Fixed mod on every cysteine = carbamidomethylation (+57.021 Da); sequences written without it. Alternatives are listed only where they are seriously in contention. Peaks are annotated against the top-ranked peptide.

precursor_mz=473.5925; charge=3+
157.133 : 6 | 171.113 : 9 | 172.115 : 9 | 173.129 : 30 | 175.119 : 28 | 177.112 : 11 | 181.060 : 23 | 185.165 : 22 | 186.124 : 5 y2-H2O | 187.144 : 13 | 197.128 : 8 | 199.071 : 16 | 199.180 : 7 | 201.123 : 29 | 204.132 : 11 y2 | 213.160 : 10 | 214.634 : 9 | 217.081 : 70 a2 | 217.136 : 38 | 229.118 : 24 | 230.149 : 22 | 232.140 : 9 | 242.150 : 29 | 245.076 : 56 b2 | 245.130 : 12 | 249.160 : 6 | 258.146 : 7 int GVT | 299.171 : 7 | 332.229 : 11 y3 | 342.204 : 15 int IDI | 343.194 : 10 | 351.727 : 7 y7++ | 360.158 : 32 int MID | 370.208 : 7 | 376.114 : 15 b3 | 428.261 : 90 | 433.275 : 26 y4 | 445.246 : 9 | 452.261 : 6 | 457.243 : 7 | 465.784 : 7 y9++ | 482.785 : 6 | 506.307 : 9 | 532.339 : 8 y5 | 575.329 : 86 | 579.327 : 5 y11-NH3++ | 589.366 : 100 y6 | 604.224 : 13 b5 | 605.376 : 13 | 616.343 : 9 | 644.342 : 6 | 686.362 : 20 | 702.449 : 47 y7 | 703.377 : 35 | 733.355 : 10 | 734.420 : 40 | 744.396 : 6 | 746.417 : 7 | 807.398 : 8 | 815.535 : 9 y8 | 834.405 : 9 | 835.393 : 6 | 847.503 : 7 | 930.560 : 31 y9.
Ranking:
1. DEMIDIIGVTKGK 99%
Chemical formula: C61H107N15O21S; Theoretical neutral mass: 1417.7487 Da; Precursor mass error: +4.9 ppm; Explained intensity: 38%; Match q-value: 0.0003

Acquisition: Sample from Nicotiana benthamiana. Sample conditions: material: leaf; treatment: vehicle (DMSO). The sample was digested using trypsin. Instrument and fragmentation method: Q Exactive, HCD.